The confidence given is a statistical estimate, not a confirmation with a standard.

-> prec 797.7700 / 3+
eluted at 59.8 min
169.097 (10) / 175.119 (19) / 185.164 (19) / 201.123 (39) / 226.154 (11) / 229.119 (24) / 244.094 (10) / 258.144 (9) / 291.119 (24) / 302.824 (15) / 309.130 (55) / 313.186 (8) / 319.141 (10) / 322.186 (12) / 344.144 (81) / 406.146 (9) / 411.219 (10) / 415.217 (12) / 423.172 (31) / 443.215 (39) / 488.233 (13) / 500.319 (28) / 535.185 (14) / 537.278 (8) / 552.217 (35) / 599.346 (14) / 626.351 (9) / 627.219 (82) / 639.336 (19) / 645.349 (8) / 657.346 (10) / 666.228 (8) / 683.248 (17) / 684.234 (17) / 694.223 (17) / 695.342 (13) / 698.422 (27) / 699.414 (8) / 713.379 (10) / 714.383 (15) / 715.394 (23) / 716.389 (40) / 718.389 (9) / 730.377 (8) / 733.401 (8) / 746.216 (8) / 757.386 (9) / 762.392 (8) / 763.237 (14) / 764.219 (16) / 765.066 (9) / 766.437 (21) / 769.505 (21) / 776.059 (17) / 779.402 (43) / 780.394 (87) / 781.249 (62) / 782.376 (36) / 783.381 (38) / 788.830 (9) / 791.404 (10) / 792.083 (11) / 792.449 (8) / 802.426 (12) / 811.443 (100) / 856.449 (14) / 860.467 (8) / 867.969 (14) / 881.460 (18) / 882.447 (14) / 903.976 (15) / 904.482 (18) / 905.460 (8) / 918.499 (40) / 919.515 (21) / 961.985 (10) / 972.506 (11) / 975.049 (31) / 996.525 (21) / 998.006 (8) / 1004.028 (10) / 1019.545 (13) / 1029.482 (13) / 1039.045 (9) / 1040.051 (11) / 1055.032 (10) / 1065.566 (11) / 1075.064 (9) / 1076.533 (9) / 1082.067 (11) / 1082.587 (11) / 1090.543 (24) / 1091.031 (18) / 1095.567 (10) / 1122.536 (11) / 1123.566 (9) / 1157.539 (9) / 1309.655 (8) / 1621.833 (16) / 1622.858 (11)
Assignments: {"201.123": "a(2)", "229.119": "b(2)", "258.144": "y(2)-NH3", "313.186": "PSK internal", "344.144": "b(3)", "415.217": "a(4)", "443.215": "b(4)", "500.319": "y(4)", "626.351": "PSKDVV internal", "639.336": "b(6)-H2O", "657.346": "b(6)", "792.083": "precursor-NH3^3", "802.426": "y(14)-H2O^2", "811.443": "y(14)^2", "867.969": "y(15)^2", "918.499": "y(16)^2", "975.049": "y(17)^2", "996.525": "y(8)", "1065.566": "b(10)-NH3"}
Best match: DLDVITIPSKDVVMVHEPKQK, 90%
Modifications: none | Precursor mass error: +0.1 ppm | Bond coverage: 8 of 20 | Protein: Kinesin-like protein KIF2A (Kif2a, P28740) | Location: 241-261 | Measured neutral mass: 2390.288 Da

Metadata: The sample is from Mus musculus. Sample details: strain: NRAS-mutated mouse melanoma cells; material: cultured melanoma cells; medium: HAM F-12 with 10% fetal bovine serum; extract: anti-ARAF immunoprecipitation, on-bead tryptic digest. Proteins were cut into peptides with trypsin. Setup: Q Exactive HF-X, HCD.